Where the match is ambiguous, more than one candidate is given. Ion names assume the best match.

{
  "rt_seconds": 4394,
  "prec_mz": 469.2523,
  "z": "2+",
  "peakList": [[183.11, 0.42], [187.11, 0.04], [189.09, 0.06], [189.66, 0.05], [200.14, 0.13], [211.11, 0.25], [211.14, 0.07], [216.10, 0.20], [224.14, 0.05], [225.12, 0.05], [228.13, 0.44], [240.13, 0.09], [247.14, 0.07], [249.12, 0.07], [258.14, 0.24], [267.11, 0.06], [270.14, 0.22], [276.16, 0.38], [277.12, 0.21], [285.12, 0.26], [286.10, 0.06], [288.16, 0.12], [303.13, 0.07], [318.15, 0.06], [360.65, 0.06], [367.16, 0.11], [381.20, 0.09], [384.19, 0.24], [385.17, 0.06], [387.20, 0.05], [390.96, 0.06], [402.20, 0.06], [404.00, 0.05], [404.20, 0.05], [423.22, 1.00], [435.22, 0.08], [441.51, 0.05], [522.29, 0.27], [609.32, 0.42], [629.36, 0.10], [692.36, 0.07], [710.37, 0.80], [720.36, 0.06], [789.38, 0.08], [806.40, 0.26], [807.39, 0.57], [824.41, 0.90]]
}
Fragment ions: y2 +EK at 276.16, y3 +F at 423.22, y4 +V at 522.29, y5 +S at 609.32, y6 +T at 710.37, y7 +N at 824.41, b2 +IN at 228.13, y2-H2O at 258.14, y6-H2O at 692.36, y7-H2O at 806.40, y7-NH3 at 807.39, y7-NH3^2+ at 404.20, b2-NH3 at 211.11, a2 at 200.14, int. SV at 187.11, int. TS at 189.09, int. NT at 216.10, int. VF at 247.14, int. FE-CO at 249.12, int. TSV-H2O at 270.14, int. FE at 277.12, int. NTS-H2O at 285.12, int. TSV at 288.16, int. NTS at 303.13, int. NTSV at 402.20, int. TSVF at 435.22
Sequence: INTSVFEK
Est. probability: 99%
Alternative assignments: none in contention
Mods: none
Chemical formula: C42H68N10O14
Monoisotopic mass: 936.4916 Da
Error: -1.7 ppm
Intensity explained: 79%
Order not fixed by the main ion series: E7-K8

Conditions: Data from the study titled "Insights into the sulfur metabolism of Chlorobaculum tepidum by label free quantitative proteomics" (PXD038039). The sample originates from Chlorobaculum tepidum TLS. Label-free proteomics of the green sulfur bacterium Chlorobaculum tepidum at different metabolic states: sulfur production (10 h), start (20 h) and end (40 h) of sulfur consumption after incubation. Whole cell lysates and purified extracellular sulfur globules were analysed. Conditions of this sample: material: whole cell lysate; time: 20 hours post incubation. The protease here was trypsin. Fragmentation: HCD.